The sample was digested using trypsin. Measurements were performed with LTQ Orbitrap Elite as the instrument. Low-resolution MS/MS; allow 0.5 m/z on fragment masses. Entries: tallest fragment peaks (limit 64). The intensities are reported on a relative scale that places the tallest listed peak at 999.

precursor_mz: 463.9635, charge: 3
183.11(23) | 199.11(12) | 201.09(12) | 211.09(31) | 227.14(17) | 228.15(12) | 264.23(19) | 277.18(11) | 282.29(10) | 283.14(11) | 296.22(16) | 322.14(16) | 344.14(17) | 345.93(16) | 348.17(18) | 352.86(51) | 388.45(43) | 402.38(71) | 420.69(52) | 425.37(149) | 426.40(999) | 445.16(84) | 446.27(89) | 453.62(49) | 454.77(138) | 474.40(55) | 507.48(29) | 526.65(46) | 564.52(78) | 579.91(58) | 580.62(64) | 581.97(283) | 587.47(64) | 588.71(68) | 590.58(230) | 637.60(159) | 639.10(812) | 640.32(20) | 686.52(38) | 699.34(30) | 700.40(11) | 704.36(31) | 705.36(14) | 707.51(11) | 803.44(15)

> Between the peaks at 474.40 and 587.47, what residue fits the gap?
Subtraction gives 113.07, which matches the residue mass of leucine or isoleucine (L/I) (113.08).

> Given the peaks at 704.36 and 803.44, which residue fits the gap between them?
A gap of 99.08 fits valine (V), residue mass 99.07.

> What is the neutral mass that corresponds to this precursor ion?
1388.869 Da = 3 × (m/z − 1.00728).

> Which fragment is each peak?
* 183.11 = a2+
* 211.09 = b2+
* 352.86 = b6++
* 402.38 = b7++
* 426.40 = y11+++
* 474.40 = y4+
* 507.48 = b9++
* 526.65 = y9++
* 587.47 = y5+
* 590.58 = y10++
* 639.10 = y11++
* 686.52 = y6+
* 704.36 = b6+
* 705.36 = b6+ iso1
* 803.44 = b7+

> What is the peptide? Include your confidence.
LPQVEHVLPLLK(+4.03) (0.99)

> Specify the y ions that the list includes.
y4, y5, y6, y9, y10 and y11.